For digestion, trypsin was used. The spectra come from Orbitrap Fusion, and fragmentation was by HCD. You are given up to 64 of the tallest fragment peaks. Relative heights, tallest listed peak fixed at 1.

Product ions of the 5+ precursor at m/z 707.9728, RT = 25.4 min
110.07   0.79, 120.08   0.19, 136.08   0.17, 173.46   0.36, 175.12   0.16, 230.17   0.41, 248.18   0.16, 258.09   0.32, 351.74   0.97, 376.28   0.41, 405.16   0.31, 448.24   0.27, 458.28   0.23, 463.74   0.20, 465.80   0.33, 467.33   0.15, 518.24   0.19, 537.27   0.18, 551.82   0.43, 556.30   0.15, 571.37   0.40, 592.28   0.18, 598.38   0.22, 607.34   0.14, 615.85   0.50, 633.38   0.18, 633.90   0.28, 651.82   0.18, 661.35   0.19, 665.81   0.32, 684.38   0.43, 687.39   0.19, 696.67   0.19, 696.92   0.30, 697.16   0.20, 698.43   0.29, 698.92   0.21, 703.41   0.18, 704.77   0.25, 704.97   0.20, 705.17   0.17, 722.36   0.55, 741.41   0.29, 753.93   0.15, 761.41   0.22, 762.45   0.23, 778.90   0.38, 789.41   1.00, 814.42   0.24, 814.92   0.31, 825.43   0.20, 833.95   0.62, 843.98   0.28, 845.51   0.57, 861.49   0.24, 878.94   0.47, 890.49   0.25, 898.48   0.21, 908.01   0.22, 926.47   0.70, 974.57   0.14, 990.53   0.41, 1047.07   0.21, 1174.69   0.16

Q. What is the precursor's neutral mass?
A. First m/z − 1.00728, then × 5: 3534.828 Da.

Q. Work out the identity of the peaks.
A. 110.07 is imm. H, 120.08 is imm. F, 175.12 is y1, 230.17 is whole tag, 258.09 is PC(cam) internal, 351.74 is y4++, 405.16 is PC(cam)F internal, 448.24 is b1, 463.74 is b6++, 465.80 is y6++, 518.24 is PC(cam)FI internal, 551.82 is y8++, 556.30 is y13+++, 592.28 is b8++, 607.34 is y9-NH3++, 615.85 is y9++, 661.35 is b4, 665.81 is b9++, 684.38 is y10++, 722.36 is b10++, 741.41 is y11++, 761.41 is a5, 778.90 is b11++, 789.41 is b5, 814.42 is b12++, 814.92 is b12++ M+1, 825.43 is y13-NH3++, 833.95 is y13++, 878.94 is b13++, 890.49 is y14++, 898.48 is a6, 926.47 is b6, 990.53 is y16++, 1047.07 is y17++

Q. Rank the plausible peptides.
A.
#1 (tmt)-W(diox)VGGQHPC(cam)FIIAEIGQNHQGDLDVAK(tmt)R | probable, 90%

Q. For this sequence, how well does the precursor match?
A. The deviation from the calculated m/z of 707.9712 is +2.3 ppm.